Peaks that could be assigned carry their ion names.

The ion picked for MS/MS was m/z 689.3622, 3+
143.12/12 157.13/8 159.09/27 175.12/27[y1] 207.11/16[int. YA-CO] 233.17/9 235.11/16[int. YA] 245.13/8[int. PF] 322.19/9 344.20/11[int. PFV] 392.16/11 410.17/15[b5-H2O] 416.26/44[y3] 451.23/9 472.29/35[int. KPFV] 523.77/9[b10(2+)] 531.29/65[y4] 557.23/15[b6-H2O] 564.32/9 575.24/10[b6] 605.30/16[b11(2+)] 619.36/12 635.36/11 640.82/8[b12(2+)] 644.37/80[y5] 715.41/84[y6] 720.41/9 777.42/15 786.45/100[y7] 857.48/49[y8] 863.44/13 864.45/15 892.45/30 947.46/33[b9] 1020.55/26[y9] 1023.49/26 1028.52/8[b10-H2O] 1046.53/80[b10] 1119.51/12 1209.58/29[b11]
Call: (pyro)-QAGSTFKPFVYAAAIDQLR
Match probability: 99%
Not ruled out: none found
PTMs: cyclisation to pyroglutamate on the N-terminus
Molecular formula: C96H144N24O27
Calculated monoisotopic mass: 2065.0633 Da
Precursor mass error: +0.7 ppm
Share of listed intensity explained: 77%
Backbone bonds with an ion: 10 of 18
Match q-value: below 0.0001
Measured neutral mass: 2065.065 Da
Order taken from the database: Q1-F6, K7-F9, Q17-L18

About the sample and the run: Taxonomy: Maribacter sp. MAR_2009_72. The sample: strain: MAR_2009_72 (DSM 29384); material: cells; medium: HaHa_100V with 0.3 g/L casamino acids; treatment: galactose; dose: 2 g/L; time: harvest at OD600 0.25. The proteins had been digested by trypsin. Mass spectrometer Q Exactive HF, fragmentation HCD.